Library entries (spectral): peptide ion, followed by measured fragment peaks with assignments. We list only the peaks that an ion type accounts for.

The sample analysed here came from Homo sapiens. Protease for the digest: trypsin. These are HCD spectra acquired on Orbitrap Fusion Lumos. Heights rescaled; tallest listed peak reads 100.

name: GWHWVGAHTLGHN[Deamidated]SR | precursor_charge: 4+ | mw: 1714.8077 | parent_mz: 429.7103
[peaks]
158.093:7.2 [y1-NH3]
159.092:22.9 [imm W]
175.119:28.9 [y1]
216.114:20.6 [a2]
257.623:9.9 [y4 2+]
262.152:100.0 [y2]
377.179:30.4 [y3]
381.168:12.4 [b3]
423.198:14.1 [int. LGHN[Deamidated]]
452.725:7.5 [y8-H2O 2+]
571.259:17.5 [y5]
684.345:9.9 [y6]
785.394:11.0 [y7]
Est. probability: 0.99